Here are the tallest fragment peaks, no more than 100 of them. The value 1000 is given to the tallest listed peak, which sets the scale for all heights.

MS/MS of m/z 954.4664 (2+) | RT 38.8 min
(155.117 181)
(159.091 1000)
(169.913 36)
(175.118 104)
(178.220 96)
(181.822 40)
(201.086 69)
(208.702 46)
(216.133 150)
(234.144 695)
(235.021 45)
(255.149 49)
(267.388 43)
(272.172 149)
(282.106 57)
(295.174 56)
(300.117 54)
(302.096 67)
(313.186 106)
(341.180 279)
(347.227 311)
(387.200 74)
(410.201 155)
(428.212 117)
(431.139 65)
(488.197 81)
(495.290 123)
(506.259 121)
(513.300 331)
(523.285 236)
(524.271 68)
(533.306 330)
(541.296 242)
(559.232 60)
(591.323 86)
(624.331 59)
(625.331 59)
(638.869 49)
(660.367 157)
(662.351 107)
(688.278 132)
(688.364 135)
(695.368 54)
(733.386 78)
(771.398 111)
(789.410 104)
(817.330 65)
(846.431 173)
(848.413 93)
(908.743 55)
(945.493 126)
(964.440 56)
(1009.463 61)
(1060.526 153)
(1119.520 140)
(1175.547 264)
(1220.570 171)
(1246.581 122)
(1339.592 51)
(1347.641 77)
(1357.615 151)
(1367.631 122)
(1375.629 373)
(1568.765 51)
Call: (+26.02)-KGESIFTGVDDAEWLSK
Confidence in the match: 90%
Monoisotopic mass: 1906.9313 Da; Matched intensity: 79%; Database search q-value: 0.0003; Order not fixed by the main ion series: G2-E3, S16-K17
Interpreted peaks: [(155.117, "b1+"), (159.091, "immonium W"), (201.086, "internal AE"), (216.133, "y2-H2O+"), (234.144, "y2+"), (302.096, "internal DDA"), (313.186, "a3+"), (341.180, "b3+"), (347.227, "y3+"), (387.200, "internal WLS"), (410.201, "b4-H2O+"), (428.212, "b4+"), (431.139, "internal DDAE"), (513.300, "a5+"), (523.285, "b5-H2O+"), (524.271, "b5-NH3+"), (533.306, "y4+"), (541.296, "b5+"), (660.367, "a6+"), (662.351, "y5+"), (688.364, "b6+"), (733.386, "y6+"), (771.398, "b7-H2O+"), (789.410, "b7+"), (846.431, "b8+"), (848.413, "y7+"), (945.493, "b9+"), (1060.526, "b10+"), (1119.520, "y10+"), (1175.547, "b11+"), (1220.570, "y11+"), (1246.581, "b12+"), (1347.641, "a13+"), (1357.615, "b13-H2O+"), (1367.631, "y12+"), (1375.629, "b13+")]

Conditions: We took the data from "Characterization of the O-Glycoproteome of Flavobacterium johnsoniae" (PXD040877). The sample was prepared from Flavobacterium johnsoniae UW101. Sample details: strain: UW101; material: soluble fraction; extract: SDS-PAGE gel bands, trypsin digest. The peptides result from digestion with trypsin. Data were collected on Orbitrap Fusion Lumos.